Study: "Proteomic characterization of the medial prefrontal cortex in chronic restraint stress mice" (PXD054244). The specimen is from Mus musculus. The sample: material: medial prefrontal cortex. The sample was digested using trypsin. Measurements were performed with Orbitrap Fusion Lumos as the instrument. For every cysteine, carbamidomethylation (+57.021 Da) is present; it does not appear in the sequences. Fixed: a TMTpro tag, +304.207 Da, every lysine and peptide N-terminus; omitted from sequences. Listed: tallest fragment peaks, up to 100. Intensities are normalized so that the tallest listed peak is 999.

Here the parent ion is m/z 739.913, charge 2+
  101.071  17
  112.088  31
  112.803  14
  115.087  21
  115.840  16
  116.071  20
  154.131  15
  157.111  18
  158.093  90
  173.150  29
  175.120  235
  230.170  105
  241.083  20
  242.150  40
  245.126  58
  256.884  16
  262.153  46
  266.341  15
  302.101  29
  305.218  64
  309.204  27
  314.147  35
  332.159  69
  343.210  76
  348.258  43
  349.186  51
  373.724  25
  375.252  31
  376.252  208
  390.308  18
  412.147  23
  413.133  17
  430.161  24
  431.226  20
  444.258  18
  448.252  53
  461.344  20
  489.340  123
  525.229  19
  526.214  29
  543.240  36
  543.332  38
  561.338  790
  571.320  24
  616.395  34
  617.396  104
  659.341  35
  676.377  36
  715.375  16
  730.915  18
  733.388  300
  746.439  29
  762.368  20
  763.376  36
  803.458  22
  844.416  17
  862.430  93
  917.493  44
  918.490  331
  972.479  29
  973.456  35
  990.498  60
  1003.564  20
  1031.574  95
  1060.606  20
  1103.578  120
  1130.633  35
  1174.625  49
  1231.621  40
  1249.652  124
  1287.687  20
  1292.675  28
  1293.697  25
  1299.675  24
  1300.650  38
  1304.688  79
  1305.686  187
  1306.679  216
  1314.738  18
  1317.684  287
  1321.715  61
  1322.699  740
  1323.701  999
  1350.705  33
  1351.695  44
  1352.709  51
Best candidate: ALQEGDLVSSR
Estimated confidence: 99%
Theoretical neutral mass: 1477.8061 Da
Bond coverage: 10 of 10
Taxon: Mus musculus
Peak annotations: y1 at 175.120, y2 at 262.153, y3 at 349.186, y4 at 448.252, y5 at 561.338, y7 at 733.388, y8 at 862.430, y9 at 990.498, y10 at 1103.578, b1 at 376.252, b2 at 489.340, b3 at 617.396, b4 at 746.439, b5 at 803.458, b6 at 918.490, b7 at 1031.574, b8 at 1130.633, b10 at 1304.688, y1-H2O at 157.111, y1-NH3 at 158.093, y2-NH3 at 245.126, y3-NH3 at 332.159, y4-NH3 at 431.226, y5-H2O at 543.332, y6-NH3 at 659.341, y7-H2O at 715.375, y8-H2O at 844.416, y9-H2O at 972.479, y9-NH3 at 973.456, b10-NH3 at 1287.687, a1 at 348.258, a2 at 461.344, prec-H2O^2+ at 730.915, LQ internal at 242.150, EGD internal at 302.101, QEGD internal at 430.161, Q immonium at 101.071, R-NH3 immonium at 112.088, intact tag at 305.218